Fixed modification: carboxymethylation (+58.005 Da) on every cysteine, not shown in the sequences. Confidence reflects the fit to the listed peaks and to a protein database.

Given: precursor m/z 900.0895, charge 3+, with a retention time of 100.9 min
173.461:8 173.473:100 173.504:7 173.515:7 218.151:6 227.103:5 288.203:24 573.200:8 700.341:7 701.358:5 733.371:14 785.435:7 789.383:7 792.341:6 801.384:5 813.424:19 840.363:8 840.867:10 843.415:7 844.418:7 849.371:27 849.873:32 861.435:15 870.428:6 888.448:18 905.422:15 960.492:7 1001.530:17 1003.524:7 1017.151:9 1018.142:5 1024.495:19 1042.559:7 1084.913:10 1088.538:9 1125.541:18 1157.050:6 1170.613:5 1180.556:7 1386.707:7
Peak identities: 218.151 y(2) +AK, 733.371 y(7), 861.435 y(8) +Q, 1024.495 y(9) +Y, 1125.541 y(10) +T, 849.371 y(15) 2+, 789.383 b(8), 888.448 b(9) +V, 1001.530 b(10) +I, 843.415 y(8)-H2O, 844.418 y(8)-NH3, 792.341 y(14)-NH3 2+, 840.363 y(15)-H2O 2+, 840.867 y(15)-NH3 2+, 870.428 b(9)-H2O, 573.200 PECGQ internal, 849.873 y(15) 2+ iso1
Shortlist:
  SPDVGLYGVIPECGQTYQSDLAEAK: 90%
PTMs: only the fixed ones | Formula: C117H180N28O43S | Calculated mass: 2697.2480 Da | Intensity explained: 44% | Bond coverage: 8 of 24 | Precursor neutral mass: 2697.247 Da | Order not shown by the fragments: S1-G8, P11-Q15, S19-E23, A24-K25

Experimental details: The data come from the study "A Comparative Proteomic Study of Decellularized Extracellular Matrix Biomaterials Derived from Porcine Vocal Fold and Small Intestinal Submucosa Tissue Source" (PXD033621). The sample was taken from Sus scrofa. Conditions of this sample: material: vocal fold; treatment: native (not decellularized). The digest was prepared with trypsin. Tandem mass spectra were obtained on Orbitrap Fusion.